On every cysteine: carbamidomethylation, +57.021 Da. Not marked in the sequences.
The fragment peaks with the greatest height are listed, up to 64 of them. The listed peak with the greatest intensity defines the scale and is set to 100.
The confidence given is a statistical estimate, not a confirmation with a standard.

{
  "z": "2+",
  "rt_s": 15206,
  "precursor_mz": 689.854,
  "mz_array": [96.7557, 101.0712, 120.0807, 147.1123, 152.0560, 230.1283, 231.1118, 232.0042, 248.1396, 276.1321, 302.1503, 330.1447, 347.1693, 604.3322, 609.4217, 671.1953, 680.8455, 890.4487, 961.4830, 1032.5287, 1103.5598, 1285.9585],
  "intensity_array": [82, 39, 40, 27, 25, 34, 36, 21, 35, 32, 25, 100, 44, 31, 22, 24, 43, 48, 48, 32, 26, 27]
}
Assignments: b3-NH3 = 330.1447, y10 = 961.4830, y9 = 890.4487, b3 = 347.1693, p-H2O^2+ = 680.8455, imm F = 120.0807, a1 = 101.0712, a2 = 248.1396, b2 = 276.1321, y11 = 1032.5287, y6 = 604.3322, y1 = 147.1123, b12 = 1103.5598
Call: QFAAANATAGTVEK [0.99]
Elemental formula: C59H95N17O21
Monoisotopic mass: 1377.6888 Da
Protein: Uncharacterized protein (TRIADDRAFT_63638, B3RNN0)
Protein positions: 85-98
Residues whose order the peaks leave open: Q1-F2, N6-T8, A9-V12

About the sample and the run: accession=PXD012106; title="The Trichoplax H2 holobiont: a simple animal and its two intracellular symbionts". Sample source (organism): Trichoplax sp. H2. Sample conditions: material: whole animals. The protease here was trypsin. Peptides were fragmented with HCD and the spectra were recorded on Q Exactive.